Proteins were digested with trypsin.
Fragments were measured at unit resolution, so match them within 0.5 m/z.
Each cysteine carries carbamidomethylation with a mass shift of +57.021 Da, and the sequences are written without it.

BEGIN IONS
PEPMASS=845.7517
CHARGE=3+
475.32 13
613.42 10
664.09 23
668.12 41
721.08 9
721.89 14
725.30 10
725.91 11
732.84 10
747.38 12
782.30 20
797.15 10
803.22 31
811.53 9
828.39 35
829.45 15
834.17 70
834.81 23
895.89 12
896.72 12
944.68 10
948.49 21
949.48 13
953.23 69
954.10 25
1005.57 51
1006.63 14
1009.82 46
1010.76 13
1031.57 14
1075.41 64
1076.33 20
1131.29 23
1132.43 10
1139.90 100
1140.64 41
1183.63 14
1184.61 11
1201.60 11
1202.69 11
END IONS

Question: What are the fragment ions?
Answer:
y4+ 475.32
y8+ 948.49
y9+ +G 1005.57
y12++ +SNK 668.12
y13++ +D 725.30
y14++ +I 782.30
y16++ +DL 895.89
y17++ +N 953.23
y18++ +L 1009.82
y19++ +M 1075.41
y20++ +E 1139.90
y21+++ +K 803.22
b10+ 1201.60
b5-H2O+ 613.42
b10-H2O+ 1183.63
b15-H2O++ 834.17
y8+ isotope 949.48
y9+ isotope 1006.63

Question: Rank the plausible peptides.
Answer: EKEMLNDLIDSNKGPFNDNTIK
Probability correct: 0.99

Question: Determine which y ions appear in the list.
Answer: y4, y8, y9, y12, y13, y14, y16, y17, y18, y19, y20 and y21.